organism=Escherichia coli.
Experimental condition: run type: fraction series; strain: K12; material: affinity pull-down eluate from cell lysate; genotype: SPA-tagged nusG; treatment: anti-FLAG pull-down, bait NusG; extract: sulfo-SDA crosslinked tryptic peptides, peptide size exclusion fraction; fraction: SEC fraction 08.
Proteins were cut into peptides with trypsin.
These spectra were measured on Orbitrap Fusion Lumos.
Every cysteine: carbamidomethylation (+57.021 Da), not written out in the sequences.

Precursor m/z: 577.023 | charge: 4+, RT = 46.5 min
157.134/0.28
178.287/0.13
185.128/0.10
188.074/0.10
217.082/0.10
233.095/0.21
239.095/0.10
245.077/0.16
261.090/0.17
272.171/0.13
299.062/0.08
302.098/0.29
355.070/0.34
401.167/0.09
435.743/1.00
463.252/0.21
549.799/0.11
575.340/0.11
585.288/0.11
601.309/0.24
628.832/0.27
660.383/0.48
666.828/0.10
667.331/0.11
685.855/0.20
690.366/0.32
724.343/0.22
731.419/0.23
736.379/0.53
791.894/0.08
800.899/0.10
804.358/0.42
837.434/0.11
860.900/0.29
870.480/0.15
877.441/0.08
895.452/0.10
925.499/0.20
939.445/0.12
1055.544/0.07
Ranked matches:
1. ALDEGVICDMFEGHAPYKPR, confident
Chemical formula: C101H153N27O31S2 | Share of listed intensity explained: 42% | Bond coverage: 10 of 19 | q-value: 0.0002 | Neutral mass: 2304.063 Da
What each peak is: 157.13 a2+; 185.13 b2+; 272.17 y2+; 302.10 int(DEG); 401.17 int(DEGV); 463.25 y8++; 585.29 b6+; 601.31 y10++; 660.38 y5+; 666.83 y11++; 667.33 y11++ isotope; 724.34 y12++; 731.42 y6+; 804.36 y13++; 860.90 y14++; 925.50 y8+